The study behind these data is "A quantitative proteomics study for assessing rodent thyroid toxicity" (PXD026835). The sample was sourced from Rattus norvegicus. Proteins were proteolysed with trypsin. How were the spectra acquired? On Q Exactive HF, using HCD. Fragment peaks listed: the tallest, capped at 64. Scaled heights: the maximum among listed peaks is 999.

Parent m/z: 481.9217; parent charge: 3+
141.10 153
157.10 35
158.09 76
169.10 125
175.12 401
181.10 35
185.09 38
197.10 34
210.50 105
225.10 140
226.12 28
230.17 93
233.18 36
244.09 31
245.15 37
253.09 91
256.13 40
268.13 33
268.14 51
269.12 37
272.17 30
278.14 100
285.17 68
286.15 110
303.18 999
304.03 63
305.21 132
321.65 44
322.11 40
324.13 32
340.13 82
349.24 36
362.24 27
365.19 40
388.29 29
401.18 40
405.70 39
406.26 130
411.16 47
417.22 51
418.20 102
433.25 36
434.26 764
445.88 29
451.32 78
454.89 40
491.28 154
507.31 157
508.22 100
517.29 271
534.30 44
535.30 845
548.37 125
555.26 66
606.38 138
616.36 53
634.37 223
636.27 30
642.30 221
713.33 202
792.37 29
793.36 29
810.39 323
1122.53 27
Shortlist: {"[+304.2071]-ETVPASHDQR": 0.99}
Modifications: a TMTpro tag on the N-terminus; Precursor mass error: -0.4 ppm; Share of listed intensity explained: 83%; Bond coverage: 9 of 9; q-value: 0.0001; Protein match: Glutathione hydrolase 5 proenzyme (Ggt5, Q9QWE9); Location: 111-120; Observed mass: 1442.743 Da
Peak labels:
| m/z | ion |
|---|---|
| 141.10 | int(PA-CO) |
| 158.09 | y1-NH3+ |
| 169.10 | int(PA) |
| 175.12 | y1+ |
| 197.10 | int(SH-CO) |
| 225.10 | int(SH) |
| 244.09 | int(DQ) |
| 253.09 | int(HD) |
| 256.13 | int(PAS) |
| 278.14 | y4++ |
| 285.17 | y2-H2O+ |
| 286.15 | y2-NH3+ |
| 303.18 | y2+ |
| 305.21 | whole tag |
| 321.65 | y5++ |
| 322.11 | int(SHD-H2O) |
| 340.13 | int(SHD) |
| 401.18 | y3-NH3+ |
| 405.70 | y7++ |
| 406.26 | a1+ |
| 411.16 | int(ASHD) |
| 418.20 | y3+ |
| 434.26 | b1+ |
| 507.31 | a2+ |
| 508.22 | int(PASHD) |
| 517.29 | b2-H2O+ |
| 535.30 | b2+ |
| 555.26 | y4+ |
| 606.38 | a3+ |
| 616.36 | b3-H2O+ |
| 634.37 | b3+ |
| 636.27 | int(PASHDQ) |
| 642.30 | y5+ |
| 713.33 | y6+ |
| 792.37 | y7-H2O+ |
| 793.36 | y7-NH3+ |
| 810.39 | y7+ |